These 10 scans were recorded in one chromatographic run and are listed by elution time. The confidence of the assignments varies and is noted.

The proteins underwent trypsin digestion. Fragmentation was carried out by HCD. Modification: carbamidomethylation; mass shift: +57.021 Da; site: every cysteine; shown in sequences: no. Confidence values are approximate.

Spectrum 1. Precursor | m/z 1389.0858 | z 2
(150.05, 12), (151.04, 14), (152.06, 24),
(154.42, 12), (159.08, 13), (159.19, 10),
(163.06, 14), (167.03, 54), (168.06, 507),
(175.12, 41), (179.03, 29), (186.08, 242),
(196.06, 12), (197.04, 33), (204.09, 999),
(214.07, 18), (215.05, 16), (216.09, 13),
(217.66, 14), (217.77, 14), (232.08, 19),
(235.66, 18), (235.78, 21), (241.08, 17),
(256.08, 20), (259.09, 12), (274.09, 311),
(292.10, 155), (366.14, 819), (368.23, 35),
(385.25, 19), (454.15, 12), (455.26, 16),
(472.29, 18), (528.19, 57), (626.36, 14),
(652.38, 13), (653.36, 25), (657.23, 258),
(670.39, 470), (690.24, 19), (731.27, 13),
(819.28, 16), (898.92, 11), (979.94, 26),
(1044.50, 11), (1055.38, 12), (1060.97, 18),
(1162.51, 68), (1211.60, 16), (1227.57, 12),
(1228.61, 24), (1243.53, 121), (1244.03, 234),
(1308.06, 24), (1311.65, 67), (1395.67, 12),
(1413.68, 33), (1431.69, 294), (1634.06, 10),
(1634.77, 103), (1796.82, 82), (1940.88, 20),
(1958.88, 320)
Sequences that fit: {"EN(HexNAc3Hex4NeuAc1)ISDPTSPLR": "highly likely, 90%"}
Annotation: y1 +R (175.12); y3 +PL (385.25); y4 +S (472.29); y6 +PT (670.39); y3-NH3 (368.23); y4-NH3 (455.26); y6-H2O (652.38); y6-NH3 (653.36); ox HexNAc-2H2O (168.06); ox HexNAc-H2O (186.08); ox HexNAc (204.09); ox NeuAc-H2O (274.09); ox NeuAc (292.10); ox HexHexNAc (366.14); ox Hex2HexNAc (528.19); ox HexHexNAcNeuAc (657.23); Y3++ (898.92); Y4++ (979.94); Y5++ (1060.97); Y0 (1228.61); Y1 (1431.69); Y2 (1634.77); Y3 (1796.82); Y4 (1958.88)

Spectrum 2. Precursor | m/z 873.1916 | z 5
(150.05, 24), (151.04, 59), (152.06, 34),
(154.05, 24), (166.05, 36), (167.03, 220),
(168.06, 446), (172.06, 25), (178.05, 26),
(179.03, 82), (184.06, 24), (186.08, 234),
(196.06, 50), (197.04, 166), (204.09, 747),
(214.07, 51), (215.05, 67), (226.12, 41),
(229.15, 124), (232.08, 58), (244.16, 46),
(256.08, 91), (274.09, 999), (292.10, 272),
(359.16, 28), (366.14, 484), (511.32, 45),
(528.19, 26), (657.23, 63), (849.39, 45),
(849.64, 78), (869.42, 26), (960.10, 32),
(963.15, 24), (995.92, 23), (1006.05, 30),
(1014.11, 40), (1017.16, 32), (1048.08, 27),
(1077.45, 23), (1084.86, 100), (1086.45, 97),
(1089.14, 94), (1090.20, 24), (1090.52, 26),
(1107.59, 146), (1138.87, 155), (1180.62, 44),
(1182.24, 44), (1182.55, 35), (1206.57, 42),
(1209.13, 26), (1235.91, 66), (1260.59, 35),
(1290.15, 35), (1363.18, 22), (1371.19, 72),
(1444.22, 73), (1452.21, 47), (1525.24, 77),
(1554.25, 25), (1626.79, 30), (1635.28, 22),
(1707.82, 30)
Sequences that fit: no reliable match

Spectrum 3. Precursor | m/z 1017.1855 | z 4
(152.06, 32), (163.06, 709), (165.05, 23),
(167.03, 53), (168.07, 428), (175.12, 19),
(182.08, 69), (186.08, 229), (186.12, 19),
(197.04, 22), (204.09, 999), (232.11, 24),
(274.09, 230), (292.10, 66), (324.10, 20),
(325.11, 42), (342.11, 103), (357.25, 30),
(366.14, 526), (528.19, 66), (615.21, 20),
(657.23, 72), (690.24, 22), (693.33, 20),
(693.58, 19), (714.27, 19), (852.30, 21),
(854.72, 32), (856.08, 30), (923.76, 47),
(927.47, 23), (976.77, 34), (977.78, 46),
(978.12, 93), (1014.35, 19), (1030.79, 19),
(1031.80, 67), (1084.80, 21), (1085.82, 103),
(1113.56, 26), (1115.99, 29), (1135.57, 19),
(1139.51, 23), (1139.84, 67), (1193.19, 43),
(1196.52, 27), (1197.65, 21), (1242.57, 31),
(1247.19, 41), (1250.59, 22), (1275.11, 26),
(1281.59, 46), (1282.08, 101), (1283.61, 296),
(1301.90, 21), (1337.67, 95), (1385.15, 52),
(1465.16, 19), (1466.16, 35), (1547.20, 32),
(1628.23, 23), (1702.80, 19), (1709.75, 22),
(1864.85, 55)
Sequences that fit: unidentified

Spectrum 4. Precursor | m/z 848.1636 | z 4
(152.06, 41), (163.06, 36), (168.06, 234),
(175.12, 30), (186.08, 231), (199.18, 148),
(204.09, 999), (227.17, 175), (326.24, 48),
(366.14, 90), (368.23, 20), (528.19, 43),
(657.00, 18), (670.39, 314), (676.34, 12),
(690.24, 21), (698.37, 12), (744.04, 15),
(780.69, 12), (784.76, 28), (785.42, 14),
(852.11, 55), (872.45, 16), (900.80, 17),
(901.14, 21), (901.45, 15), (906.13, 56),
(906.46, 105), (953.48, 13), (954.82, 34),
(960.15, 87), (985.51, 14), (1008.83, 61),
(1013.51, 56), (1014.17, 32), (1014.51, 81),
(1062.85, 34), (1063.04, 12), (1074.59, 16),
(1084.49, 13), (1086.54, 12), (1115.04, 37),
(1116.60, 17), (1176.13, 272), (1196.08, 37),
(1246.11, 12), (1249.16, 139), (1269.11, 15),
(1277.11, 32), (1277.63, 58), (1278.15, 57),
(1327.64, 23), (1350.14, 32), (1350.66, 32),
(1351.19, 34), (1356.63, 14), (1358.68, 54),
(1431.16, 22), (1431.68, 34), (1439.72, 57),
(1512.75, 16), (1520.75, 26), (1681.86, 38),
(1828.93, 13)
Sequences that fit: {"IIVPLNNREN(HexNAc3Hex3Fuc1)ISDPTSPLR": "highly likely, 90%"}
Annotation: y1 +R (175.12); y6 (670.39); y7 +D (785.42); y8 +S (872.45); b2 +II (227.17); b3 +V (326.24); y3-NH3 (368.23); a2 (199.18); ox HexNAc-2H2O (168.06); ox HexNAc-H2O (186.08); ox HexNAc (204.09); ox HexHexNAc (366.14); ox Hex2HexNAc (528.19); Y2+++ (852.11); Y2+Fuc+++ (900.80); Y3+++ (906.13); Y4+++ (960.15); Y5+++ (1014.17); Y0++ (1074.59); Y1++ (1176.13); Y1+Fuc++ (1249.16); Y4++ (1439.72); Y5++ (1520.75); Y3+++ M+1 (906.46); Y5+++ M+1 (1014.51)

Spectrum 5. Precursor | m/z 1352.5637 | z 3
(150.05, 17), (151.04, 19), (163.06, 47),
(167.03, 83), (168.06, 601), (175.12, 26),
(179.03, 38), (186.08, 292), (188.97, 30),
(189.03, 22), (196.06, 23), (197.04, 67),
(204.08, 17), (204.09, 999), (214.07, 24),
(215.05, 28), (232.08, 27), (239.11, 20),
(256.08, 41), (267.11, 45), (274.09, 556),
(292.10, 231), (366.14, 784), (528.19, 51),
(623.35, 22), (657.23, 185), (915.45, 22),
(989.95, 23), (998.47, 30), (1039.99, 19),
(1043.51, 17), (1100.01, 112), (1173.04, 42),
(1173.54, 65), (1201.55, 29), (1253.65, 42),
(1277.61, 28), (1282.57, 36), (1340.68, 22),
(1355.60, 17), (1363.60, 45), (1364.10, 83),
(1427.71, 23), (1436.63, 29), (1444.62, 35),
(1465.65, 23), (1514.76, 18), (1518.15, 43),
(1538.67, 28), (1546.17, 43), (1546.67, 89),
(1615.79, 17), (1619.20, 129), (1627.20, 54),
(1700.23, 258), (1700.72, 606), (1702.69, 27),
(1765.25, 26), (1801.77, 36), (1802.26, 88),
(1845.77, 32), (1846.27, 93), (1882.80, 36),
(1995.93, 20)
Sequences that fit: {"HEN(HexNAc4Hex5Fuc1NeuAc1)TSSSPIQYEFSLTR": "highly likely, 90%"}
Annotation: y1 +R (175.12); y5 (623.35); y7 +YE (915.45); y8 +Q (1043.51); y10 +PI (1253.65); y11 +S (1340.68); y12 +S (1427.71); y14 +TS (1615.79); b2 +HE (267.11); a2 (239.11); ox HexNAc-2H2O (168.06); ox HexNAc-H2O (186.08); ox HexNAc (204.09); ox NeuAc-H2O (274.09); ox NeuAc (292.10); ox HexHexNAc (366.14); ox Hex2HexNAc (528.19); ox HexHexNAcNeuAc (657.23); Y0++ (998.47); Y1++ (1100.01); Y1+Fuc++ (1173.04); Y2++ (1201.55); Y3++ (1282.57); Y4++ (1363.60); Y5++ (1444.62); Y0 (1995.93); Y1+Fuc++ M+1 (1173.54); Y4++ M+1 (1364.10)

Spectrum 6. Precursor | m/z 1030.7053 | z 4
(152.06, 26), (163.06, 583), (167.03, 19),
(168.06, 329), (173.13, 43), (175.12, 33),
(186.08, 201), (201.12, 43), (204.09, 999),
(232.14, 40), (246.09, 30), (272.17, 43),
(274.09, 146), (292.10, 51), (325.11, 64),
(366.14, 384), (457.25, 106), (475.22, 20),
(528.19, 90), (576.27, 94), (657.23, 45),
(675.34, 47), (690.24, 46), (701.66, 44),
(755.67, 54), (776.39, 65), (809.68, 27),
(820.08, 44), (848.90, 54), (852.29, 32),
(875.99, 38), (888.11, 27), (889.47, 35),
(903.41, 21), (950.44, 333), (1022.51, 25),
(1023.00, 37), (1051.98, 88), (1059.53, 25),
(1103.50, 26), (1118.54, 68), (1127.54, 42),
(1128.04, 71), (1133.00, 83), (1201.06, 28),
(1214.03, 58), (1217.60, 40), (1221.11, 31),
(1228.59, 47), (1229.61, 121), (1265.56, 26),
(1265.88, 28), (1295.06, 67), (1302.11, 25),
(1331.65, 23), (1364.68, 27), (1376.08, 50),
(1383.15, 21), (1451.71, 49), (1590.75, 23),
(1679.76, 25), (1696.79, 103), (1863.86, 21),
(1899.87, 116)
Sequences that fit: unidentified

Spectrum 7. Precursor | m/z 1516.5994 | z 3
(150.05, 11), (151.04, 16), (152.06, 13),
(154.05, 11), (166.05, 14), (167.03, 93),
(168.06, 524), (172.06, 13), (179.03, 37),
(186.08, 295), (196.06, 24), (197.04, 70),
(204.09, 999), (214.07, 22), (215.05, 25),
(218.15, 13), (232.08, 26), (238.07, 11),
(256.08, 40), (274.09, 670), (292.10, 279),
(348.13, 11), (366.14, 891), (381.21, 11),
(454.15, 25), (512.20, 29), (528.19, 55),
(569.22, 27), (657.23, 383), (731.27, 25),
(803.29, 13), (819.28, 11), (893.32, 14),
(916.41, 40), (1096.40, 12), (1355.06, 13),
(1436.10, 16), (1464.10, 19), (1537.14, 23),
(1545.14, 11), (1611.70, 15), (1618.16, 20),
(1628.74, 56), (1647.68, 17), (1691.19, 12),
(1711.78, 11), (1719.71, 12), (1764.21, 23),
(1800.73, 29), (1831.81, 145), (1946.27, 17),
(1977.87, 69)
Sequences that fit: unknown

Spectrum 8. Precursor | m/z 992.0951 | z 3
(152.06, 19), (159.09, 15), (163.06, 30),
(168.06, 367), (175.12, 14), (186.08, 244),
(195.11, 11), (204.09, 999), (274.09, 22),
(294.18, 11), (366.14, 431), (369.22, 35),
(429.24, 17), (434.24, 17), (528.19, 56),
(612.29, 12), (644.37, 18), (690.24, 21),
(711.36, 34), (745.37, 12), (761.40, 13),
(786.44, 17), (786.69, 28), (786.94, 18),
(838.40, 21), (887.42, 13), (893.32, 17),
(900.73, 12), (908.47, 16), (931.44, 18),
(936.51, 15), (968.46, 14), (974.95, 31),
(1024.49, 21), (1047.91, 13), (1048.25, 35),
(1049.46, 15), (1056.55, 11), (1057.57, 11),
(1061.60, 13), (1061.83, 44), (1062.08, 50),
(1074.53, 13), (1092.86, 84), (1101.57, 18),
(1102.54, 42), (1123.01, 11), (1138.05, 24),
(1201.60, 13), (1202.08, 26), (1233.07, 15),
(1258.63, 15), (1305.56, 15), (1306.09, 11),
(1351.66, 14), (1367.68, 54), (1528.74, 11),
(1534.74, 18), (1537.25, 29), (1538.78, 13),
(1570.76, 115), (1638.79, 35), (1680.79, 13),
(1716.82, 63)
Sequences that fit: unknown

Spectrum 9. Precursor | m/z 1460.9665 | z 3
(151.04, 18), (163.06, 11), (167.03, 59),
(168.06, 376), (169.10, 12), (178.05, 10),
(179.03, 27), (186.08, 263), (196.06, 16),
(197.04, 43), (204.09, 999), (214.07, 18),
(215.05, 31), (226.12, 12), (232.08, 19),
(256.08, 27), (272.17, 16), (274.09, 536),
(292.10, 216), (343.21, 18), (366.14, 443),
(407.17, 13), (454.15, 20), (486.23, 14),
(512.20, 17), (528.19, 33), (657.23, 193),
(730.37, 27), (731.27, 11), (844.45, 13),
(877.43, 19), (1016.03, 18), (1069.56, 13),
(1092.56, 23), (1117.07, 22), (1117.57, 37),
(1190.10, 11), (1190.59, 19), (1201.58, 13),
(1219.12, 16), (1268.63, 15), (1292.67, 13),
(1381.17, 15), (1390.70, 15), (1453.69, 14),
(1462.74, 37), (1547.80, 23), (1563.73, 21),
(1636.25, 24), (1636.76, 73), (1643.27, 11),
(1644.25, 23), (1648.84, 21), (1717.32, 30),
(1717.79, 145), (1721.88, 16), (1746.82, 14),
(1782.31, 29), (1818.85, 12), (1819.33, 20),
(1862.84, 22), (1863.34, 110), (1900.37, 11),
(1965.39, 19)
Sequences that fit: {"GPN(HexNAc4Hex5Fuc1NeuAc2)LTSPASITFTTGLEAPR": "highly likely, 90%"}
Annotation: y2 +PR (272.17); y3 +A (343.21); y8 (844.45); y10 +TF (1092.56); y12 +SI (1292.67); y15 +SPA (1547.80); y16 +T (1648.84); ox HexNAc-2H2O (168.06); ox HexNAc-H2O (186.08); ox HexNAc (204.09); ox NeuAc-H2O (274.09); ox NeuAc (292.10); ox HexHexNAc (366.14); ox HexHexNAcFuc (512.20); ox Hex2HexNAc (528.19); ox HexHexNAcNeuAc (657.23); Y1++ (1117.07); Y1+Fuc++ (1190.10); internal PA (169.10); Y1++ M+1 (1117.57)

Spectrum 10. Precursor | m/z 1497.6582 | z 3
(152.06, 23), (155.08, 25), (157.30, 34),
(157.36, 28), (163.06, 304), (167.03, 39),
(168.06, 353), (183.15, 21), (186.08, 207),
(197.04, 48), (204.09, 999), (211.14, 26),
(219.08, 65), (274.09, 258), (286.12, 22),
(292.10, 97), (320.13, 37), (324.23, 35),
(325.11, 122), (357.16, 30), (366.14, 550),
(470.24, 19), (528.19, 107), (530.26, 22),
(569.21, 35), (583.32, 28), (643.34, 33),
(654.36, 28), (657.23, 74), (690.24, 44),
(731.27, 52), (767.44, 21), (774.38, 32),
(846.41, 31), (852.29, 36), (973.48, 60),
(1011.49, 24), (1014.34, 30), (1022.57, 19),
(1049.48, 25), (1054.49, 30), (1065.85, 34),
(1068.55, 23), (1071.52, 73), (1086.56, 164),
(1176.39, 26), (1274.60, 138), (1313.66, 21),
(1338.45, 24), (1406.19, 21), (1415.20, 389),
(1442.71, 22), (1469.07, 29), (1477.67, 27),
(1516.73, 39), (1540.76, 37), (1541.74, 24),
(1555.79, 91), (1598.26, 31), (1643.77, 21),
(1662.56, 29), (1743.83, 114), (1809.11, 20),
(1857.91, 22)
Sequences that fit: {"M(ox)ATPLLMQALPMGALPQGPMQNATK plus an N-glycan near 1865 Da; its composition is open": "highly likely, 90%"}
Annotation: y8 (846.41); y10 +PQ (1071.52); y15 (1540.76); b2 +M(ox)A (219.08); b3 +T (320.13); b5 +PL (530.26); b6 +L (643.34); b7 +M (774.38); b9 +QA (973.48); b10 +L (1086.56); b14 (1442.71); b15 +L (1555.79); y10-NH3 (1054.49); b2-CH4SO (155.08); b10-CH4SO (1022.57); b10-H2O (1068.55); ox HexNAc-2H2O (168.06); ox HexNAc-H2O (186.08); ox HexNAc (204.09); ox HexHexNAc (366.14); ox Hex2HexNAc (528.19); Y2+++ (1011.49); Y0++ (1313.66); Y1++ (1415.20); Y2++ (1516.73); internal PL-CO (183.15); internal PL (211.14); internal PMG (286.12); internal PLL (324.23); internal PMQ (357.16); internal PMGAL (470.24); internal PLLMQ (583.32); internal PLLMQA (654.36)